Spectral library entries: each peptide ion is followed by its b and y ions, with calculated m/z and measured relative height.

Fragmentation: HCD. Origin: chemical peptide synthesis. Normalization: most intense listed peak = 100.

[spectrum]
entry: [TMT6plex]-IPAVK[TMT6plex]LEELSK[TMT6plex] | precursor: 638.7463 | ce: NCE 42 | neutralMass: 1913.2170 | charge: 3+
Peak m/z	intensity	Annotation
343.254	100	b1
376.276	23	y1
440.307	4	b2
463.308	30	y2
484.339	8	b5^2
511.344	9	b3
540.881	3	b6^2
576.392	20	y3
605.402	6	b7^2
610.413	6	b4
652.913	10	y7^2
669.924	6	b8^2
702.447	11	y8^2
705.434	18	y4
737.966	8	y9^2
769.982	1	b10^2
786.492	78	y10^2
834.477	17	y5
947.561	15	y6
1304.819	2	y7

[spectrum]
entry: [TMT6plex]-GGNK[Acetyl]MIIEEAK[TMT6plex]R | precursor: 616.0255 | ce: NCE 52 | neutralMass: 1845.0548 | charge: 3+
Peak m/z	intensity	Annotation
175.119	100	y1
287.192	21	b1
302.211	6	y3^2
314.684	44	b4^2
344.213	22	b2
366.732	5	y4^2
458.256	64	b3
487.795	2	y6^2
532.377	3	y2
603.414	8	y3
628.362	84	b4
759.402	31	b5
861.499	4	y5
872.486	7	b6
974.583	5	y6
1087.667	2	y7

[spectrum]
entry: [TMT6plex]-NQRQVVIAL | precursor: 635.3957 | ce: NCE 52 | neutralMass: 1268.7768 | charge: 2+
Peak m/z	intensity	Annotation
132.102	47	y1
203.139	16	y2
316.223	25	y3
344.213	100	b1
378.719	95	b4^2
428.254	36	b5^2
463.793	51	y8^2
472.272	80	b2
477.788	15	b6^2
628.373	62	b3
756.431	20	b4
855.500	16	b5
926.578	20	y8